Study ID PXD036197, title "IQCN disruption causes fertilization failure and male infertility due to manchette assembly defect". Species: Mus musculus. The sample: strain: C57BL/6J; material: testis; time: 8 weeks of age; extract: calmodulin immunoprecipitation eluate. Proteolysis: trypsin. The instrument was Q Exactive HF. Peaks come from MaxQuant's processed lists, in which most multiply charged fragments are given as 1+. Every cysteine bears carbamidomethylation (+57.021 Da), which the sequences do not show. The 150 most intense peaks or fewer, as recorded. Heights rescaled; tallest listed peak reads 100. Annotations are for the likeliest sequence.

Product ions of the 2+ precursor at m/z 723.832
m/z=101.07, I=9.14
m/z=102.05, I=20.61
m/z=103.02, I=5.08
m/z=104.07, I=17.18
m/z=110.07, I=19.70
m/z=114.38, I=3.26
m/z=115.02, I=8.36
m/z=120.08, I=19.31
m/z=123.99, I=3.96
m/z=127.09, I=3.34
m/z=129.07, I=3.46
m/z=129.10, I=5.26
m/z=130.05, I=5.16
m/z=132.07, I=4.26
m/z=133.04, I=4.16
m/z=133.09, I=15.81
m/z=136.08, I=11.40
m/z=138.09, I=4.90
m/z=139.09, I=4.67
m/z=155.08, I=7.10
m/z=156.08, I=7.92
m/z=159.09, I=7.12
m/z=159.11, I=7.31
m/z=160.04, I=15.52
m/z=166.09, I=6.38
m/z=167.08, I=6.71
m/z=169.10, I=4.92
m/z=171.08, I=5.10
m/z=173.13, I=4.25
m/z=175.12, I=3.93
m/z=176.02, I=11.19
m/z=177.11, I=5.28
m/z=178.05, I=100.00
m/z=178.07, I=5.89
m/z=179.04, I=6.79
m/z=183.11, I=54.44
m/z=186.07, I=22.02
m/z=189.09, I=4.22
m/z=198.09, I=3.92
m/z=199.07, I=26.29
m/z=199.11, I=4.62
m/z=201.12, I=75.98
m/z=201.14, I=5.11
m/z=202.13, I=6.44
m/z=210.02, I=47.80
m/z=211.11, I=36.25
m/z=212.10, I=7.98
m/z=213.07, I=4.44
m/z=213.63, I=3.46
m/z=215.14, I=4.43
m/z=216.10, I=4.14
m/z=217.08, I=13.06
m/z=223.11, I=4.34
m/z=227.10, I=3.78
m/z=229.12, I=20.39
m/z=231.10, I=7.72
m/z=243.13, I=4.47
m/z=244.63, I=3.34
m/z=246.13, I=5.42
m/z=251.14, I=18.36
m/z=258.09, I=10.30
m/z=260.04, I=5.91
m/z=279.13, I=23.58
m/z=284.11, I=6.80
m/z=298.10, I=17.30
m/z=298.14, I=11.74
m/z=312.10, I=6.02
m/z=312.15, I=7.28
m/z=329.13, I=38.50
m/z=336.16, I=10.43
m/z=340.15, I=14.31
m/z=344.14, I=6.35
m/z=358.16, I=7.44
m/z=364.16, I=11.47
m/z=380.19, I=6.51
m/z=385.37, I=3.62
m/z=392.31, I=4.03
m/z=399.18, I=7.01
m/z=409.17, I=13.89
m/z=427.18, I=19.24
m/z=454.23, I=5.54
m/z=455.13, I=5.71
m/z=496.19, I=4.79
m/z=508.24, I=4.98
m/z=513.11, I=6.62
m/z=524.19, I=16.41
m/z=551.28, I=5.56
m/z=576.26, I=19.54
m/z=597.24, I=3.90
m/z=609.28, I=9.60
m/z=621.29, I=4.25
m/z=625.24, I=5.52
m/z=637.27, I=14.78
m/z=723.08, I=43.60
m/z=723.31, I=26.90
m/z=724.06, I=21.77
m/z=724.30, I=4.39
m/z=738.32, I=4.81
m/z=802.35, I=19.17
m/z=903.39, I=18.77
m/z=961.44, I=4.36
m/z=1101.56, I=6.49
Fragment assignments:
- 102.05: a_1
- 110.07: immonium H
- 120.08: immonium F
- 133.04: immonium C(cam)
- 166.09: y_1
- 201.12: a_2
- 202.13: a_2 isotope
- 211.11: b_2-H2O
- 229.12: b_2
- 340.15: b_3-H2O
- 358.16: b_3
- 364.16: int PEH
- 427.18: b_4-H2O
- 524.19: int PEHC
- 576.26: y_4
- 637.27: int PEHCI
- 802.35: y_6
- 903.39: y_7
Matches:
- EVESVTPEHCIF (0.99)
Formula: C63H95N15O22S; Bonds covered: 6 of 11; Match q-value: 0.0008; Measured neutral mass: 1445.649 Da; Termini: one end was not made by the enzyme